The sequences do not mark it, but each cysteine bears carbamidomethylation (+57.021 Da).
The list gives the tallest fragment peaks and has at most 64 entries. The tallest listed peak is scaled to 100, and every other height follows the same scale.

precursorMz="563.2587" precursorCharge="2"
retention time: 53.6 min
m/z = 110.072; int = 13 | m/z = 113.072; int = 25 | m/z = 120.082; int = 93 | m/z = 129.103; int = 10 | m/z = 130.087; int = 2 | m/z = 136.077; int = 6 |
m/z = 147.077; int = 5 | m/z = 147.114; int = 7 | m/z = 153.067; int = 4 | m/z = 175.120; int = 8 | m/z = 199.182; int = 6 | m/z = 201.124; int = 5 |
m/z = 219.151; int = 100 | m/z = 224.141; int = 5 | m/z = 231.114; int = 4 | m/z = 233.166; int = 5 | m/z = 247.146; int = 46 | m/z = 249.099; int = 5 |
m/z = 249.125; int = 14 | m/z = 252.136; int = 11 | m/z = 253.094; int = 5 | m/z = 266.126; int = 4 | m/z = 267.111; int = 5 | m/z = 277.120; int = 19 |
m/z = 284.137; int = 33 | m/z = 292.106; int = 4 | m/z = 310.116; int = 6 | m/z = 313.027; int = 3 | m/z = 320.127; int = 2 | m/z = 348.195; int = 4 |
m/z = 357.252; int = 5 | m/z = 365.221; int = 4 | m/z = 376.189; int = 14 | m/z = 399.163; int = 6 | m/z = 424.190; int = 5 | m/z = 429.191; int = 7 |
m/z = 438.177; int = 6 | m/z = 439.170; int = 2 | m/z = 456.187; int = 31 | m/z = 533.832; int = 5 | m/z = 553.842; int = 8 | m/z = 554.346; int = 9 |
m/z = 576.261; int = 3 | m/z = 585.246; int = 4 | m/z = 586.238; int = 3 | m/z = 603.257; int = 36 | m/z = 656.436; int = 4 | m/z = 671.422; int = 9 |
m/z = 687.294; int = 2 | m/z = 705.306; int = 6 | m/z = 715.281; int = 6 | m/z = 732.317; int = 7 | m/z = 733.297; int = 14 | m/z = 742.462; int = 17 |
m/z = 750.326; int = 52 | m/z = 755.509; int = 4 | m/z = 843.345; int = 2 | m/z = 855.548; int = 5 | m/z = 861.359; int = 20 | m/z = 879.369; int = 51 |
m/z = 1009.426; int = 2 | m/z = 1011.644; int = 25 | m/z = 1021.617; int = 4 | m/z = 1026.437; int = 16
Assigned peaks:
mz,ion
147.077,y1 +Q
284.137,y2 +H
399.163,y3 +D
456.187,y4 +G
603.257,y5 +F
750.326,y6 +F
879.369,y7 +E
1026.437,y8 +F
247.146,b2 +VF
376.189,b3 +E
266.126,y2-H2O
267.111,y2-NH3
438.177,y4-H2O
585.246,y5-H2O
732.317,y6-H2O
733.297,y6-NH3
861.359,y7-H2O
219.151,a2
348.195,a3
249.125,int. FE-CO
253.094,int. DH
277.120,int. FE
310.116,int. GDH
320.127,int. FGD
424.190,int. FEF
110.072,immonium H
120.082,immonium F
First choice: VFEFFGDHQ
Confidence in the match: very high
PTMs: none | Formula: C54H68N12O15 | Protein's organism: Homo sapiens | Observed mass: 1124.503 Da | Residues the ladder does not order: none

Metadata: Species sampled: Homo sapiens. Fragmentation was carried out by HCD.